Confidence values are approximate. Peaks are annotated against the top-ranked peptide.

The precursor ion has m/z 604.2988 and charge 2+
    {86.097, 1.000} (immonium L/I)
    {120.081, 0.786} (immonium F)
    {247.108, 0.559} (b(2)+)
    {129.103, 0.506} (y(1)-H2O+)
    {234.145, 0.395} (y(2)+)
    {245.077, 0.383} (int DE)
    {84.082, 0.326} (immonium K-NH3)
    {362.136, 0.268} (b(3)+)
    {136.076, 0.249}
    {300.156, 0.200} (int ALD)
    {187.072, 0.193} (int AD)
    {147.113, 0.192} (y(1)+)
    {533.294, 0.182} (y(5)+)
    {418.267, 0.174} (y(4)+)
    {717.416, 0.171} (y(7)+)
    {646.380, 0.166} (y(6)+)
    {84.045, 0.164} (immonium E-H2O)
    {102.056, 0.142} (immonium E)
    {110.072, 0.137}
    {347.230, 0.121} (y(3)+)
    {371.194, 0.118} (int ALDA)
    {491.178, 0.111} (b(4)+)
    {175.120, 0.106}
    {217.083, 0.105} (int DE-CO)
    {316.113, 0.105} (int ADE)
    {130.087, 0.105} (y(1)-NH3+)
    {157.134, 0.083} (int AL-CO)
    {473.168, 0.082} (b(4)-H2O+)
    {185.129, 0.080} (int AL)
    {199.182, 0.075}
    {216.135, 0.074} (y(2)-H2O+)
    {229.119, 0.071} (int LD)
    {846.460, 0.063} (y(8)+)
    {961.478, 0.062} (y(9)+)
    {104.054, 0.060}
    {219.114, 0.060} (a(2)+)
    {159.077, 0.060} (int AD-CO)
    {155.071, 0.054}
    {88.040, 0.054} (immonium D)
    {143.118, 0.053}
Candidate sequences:
1) (+27.99)-FADEALDALSK (high, 85%)
Modifications: formylation on the N-terminus
Elemental formula: C53H82N12O20
Error: +5.1 ppm
Explained intensity: 91%
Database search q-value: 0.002
Source protein: ATP synthase subunit b (atpF, A0A0K2GI75)
Protein's organism: Nitrospira moscoviensis
Observed mass: 1206.583 Da

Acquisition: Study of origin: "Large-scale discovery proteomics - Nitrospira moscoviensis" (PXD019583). Biological source: Nitrospira moscoviensis. Sample conditions: strain: M-1; genome: NZ_CP011801.1; material: cells; medium: NOB mineral salts medium with nitrite; setting: membrane bioreactor, steady state; extract: membrane protein fraction (DDM solubilised). The protein sample was treated with trypsin for digestion. Note that the instrument was Q Exactive.